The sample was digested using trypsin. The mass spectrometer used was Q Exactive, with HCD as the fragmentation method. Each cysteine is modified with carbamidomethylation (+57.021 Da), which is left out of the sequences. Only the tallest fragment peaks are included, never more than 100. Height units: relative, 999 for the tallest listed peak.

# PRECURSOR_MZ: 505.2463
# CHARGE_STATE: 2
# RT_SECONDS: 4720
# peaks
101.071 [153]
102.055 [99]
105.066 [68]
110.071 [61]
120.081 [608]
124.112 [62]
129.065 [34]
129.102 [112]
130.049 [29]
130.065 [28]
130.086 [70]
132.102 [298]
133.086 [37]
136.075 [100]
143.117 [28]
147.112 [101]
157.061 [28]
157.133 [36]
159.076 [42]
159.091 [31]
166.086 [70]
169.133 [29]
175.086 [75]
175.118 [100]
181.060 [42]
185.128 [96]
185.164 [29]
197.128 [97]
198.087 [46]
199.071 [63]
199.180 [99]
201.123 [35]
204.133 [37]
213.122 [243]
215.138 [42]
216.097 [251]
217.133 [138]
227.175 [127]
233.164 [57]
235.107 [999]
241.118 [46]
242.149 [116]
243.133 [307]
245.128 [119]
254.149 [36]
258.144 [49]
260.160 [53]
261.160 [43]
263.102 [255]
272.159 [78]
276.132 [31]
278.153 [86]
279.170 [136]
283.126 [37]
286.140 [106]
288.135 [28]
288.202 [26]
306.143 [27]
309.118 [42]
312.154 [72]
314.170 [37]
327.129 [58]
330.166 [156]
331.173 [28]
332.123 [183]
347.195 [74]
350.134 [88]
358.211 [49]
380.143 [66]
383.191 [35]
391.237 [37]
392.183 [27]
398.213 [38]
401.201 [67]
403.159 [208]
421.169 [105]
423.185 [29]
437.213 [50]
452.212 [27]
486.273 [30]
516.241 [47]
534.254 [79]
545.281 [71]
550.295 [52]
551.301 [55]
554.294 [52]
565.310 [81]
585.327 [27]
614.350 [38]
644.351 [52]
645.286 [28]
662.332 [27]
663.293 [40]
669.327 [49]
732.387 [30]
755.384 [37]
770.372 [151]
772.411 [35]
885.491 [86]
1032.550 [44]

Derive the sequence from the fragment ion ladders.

Precursor neutral mass is 1008.478 Da (m/z 505.2463, charge state 2+).

y ions in order from the C-terminus, measured from water plus a proton (19.018):
y1 132.102: +113.084 = L/I
y2 260.160: +128.058 = Q
y3 347.195: +87.035 = S
Mass difference, last y ion to MH+: 662.29 = a gap, left open

For the b series, read from the N-terminus and start from a proton (1.007):
b2 263.102: +262.095 = possibly D + F, or M + M (order not shown)
b3 350.134: +87.032 = S
b4 421.169: +71.035 = A
b5 534.254: +113.085 = L/I
b6 663.293: +129.039 = E
Spacing between the final b ion and MH+ minus water: 328.18 = a gap, left open

These steps get as far as [262.095 Da]SALESQL, leaving the gaps open. I and L are not distinguished.

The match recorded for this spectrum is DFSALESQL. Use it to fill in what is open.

262.095: DF, 262.095 by calculation
Peptide mass: 1008.476 Da (calculated).

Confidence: firm
Matched peaks: 235.11: a2 | 120.08: Imm-F | 243.13: y2-NH3 | 132.10: y1 | 263.10: b2 | 403.16: b4-H2O | 332.12: b3-H2O | 330.17: y3-NH3 | 101.07: Imm-Q | 242.15: y2-H2O | 421.17: b4 | 102.06: Imm-E | 350.13: b3 | 534.25: b5 | 272.16: int. SAL | 347.20: y3 | 401.20: int. SALE | 260.16: y2 | 516.24: b5-H2O | 663.29: b6 | 314.17: int. ALE | 254.15: int. SAL-H2O | 288.14: int. FSA-H2O | 645.29: b6-H2O | 306.14: int. FSA